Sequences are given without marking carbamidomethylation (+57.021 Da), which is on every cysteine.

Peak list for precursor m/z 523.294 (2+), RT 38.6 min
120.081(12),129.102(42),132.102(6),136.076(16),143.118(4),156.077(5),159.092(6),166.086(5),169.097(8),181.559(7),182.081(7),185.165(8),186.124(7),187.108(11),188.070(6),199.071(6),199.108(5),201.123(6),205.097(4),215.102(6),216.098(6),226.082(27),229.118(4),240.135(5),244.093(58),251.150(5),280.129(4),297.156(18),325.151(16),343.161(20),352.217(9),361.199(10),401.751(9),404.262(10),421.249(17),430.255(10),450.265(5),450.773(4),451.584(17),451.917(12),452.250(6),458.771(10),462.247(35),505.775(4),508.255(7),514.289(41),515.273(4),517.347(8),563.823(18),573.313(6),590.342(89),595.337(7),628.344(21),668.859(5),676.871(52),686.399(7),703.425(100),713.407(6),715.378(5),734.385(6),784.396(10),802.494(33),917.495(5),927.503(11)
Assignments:
y1 +W: 205.10
y2 +R: 361.20
y3 +T: 462.25
y4 +K: 590.34
y5 +I: 703.43
y5 2+: 352.22
y6 +V: 802.49
y6 2+: 401.75
y7 2+ +N: 458.77
b2 +EN: 244.09
b3 +V: 343.16
b7 2+: 421.25
y4-NH3: 573.31
y5-NH3: 686.40
b2-H2O: 226.08
b3-H2O: 325.15
a2: 216.10
p-H2O 2+: 514.29
imm(W): 159.09
Likeliest peptide: ENVIKTRW 0.99
Bond coverage: 7 of 7
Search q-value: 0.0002
Protein match: Exportin-1 (XPO1, O14980)
Species: Homo sapiens
Residues whose order the peaks leave open: none

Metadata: The sample analysed here came from Homo sapiens. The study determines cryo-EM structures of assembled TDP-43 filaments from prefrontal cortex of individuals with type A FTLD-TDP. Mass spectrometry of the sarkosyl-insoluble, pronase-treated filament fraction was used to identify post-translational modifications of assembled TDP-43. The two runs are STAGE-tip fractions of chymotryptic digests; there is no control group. The enzyme used for digestion was chymotrypsin. Mass spectrometer: Orbitrap Eclipse. Fragmentation method: HCD.